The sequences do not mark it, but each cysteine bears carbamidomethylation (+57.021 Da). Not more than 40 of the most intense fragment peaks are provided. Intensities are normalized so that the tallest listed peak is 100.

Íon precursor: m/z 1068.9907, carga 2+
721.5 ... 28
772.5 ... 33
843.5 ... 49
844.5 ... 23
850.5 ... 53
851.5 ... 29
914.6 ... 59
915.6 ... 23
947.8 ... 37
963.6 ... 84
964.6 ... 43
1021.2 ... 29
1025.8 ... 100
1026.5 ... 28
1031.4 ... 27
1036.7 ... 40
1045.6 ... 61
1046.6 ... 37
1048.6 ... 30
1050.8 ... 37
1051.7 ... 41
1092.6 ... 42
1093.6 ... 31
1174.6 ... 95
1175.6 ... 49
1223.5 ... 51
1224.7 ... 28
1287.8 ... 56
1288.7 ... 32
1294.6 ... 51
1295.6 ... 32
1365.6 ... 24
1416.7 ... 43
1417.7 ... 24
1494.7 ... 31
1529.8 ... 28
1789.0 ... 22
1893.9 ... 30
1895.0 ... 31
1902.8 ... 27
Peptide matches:
#1 PHDEELEIEMAAEAQAEPK, secure, 99%
Molecular formula: C90H141N23O35S; Monoisotopic mass: 2135.9681 Da; Precursor mass error: -0.6 ppm; Matched intensity: 76%; Protein's organism: Mus musculus; Neutral mass: 2135.967 Da; Order not shown by the fragments: P1-H2, D3-E5, A14-E17, P18-K19
Peaks accounted for: {"y7": 772.5, "y8": 843.5, "y9": 914.6, "y10": 1045.6, "y11": 1174.6, "y12": 1287.8, "y13": 1416.7, "y14": 1529.8, "y17": 1902.8, "b6": 721.5, "b7": 850.5, "b8": 963.6, "b9": 1092.6, "b10": 1223.5, "b11": 1294.6, "b12": 1365.6, "b13": 1494.7, "b17": 1893.9, "y8 iso1": 844.5, "b7 iso1": 851.5, "y9 iso1": 915.6, "b8 iso1": 964.6, "y10 iso1": 1046.6, "b9 iso1": 1093.6, "y11 iso1": 1175.6, "b10 iso1": 1224.7, "y12 iso1": 1288.7, "b11 iso1": 1295.6, "y13 iso1": 1417.7, "b17 iso1": 1895.0}

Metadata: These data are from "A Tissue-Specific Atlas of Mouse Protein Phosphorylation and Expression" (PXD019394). The sample comes from Mus musculus. Protease: trypsin. Instrument used: LTQ Orbitrap. Fragmentation used: CID. Expect fragment mass errors of up to 0.5 m/z.